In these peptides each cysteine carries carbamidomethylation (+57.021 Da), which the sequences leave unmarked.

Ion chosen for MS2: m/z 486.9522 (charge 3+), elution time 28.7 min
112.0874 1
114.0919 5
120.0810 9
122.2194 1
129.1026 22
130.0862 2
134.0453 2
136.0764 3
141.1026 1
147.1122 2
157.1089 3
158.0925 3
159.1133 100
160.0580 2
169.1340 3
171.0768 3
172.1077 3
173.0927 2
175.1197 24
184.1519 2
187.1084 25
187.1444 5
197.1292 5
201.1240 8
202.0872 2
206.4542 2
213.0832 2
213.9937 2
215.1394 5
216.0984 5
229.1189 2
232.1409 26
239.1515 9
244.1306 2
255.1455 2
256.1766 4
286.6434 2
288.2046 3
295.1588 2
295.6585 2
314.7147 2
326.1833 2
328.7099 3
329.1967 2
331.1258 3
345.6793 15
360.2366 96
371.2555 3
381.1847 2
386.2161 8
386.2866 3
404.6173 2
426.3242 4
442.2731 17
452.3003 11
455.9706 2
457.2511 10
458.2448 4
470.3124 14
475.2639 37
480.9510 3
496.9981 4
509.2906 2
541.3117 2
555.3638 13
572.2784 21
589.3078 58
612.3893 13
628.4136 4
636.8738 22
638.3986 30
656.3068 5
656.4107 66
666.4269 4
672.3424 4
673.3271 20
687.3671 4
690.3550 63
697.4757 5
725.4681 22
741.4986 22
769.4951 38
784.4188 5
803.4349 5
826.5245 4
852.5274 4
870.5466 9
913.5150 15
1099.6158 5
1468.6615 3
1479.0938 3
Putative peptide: KANKITITNDKGR
Certainty: very strong
PTMs: none
Precursor error: +2.3 ppm
Matched intensity: 60%
Residues whose order the peaks leave open: K1-K4
Fragment assignments:
- 175.12: y1
- 232.14: y2
- 360.24: y3
- 475.26: y4
- 589.31: y5
- 295.16: y5++
- 690.36: y6
- 345.68: y6++
- 803.43: y7
- 509.29: y9++
- 555.36: b5
- 656.41: b6
- 328.71: b6++
- 769.50: b7
- 870.55: b8
- 1099.62: b10
- 157.11: y1-H2O
- 158.09: y1-NH3
- 172.11: y3-NH3++
- 457.25: y4-H2O
- 572.28: y5-NH3
- 286.64: y5-NH3++
- 672.34: y6-H2O
- 673.33: y6-NH3
- 638.40: b6-H2O
- 852.53: b8-H2O
- 628.41: a6
- 741.50: a7
- 480.95: prec-H2O+++
- 187.14: int IT-CO
- 197.13: int IT-H2O
- 215.14: int IT
- 216.10: int TN
- 244.13: int DK
- 331.13: int TND
- 112.09: imm(R-NH3)

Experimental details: Sample source (organism): Homo sapiens. The method of fragmentation was HCD.